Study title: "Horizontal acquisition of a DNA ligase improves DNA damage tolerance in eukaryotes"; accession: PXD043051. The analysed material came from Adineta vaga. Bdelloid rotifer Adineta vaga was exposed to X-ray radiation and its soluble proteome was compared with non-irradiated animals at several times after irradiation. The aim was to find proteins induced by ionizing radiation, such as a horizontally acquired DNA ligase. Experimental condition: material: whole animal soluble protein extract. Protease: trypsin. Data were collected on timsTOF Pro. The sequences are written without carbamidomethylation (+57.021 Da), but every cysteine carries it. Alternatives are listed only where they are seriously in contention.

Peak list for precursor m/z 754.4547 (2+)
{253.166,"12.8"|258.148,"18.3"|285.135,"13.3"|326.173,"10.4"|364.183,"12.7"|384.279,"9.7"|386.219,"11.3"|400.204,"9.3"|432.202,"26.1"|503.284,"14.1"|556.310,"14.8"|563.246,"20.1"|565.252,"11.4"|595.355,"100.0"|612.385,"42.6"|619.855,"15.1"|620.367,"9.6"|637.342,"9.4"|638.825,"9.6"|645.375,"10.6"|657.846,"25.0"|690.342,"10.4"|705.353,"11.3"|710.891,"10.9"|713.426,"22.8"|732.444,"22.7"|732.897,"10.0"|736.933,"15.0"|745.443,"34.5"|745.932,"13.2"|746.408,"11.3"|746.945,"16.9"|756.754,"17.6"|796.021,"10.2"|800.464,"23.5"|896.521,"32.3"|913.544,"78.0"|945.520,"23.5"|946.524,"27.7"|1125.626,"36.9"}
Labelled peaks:
612.385: y5
713.426: y6 +T
800.464: y7 +S
913.544: y8 +I
1125.626: y10 +PD
619.855: y11^2+ +L
595.355: b5
896.521: b8 +IST
253.166: b2-NH3
745.443: p-H2O^2+
745.932: p-NH3^2+
326.173: LPD internal
Rank 1: LRLPDISTPVNIR(me)
How sure: fairly high, 85%
PTMs: methylation on R13 | Elemental formula: C67H118N20O19 | Calculated monoisotopic mass: 1506.8882 Da | Share of listed intensity explained: 51% | Residues whose order the peaks leave open: L1-R2, P4-D5, P9-R13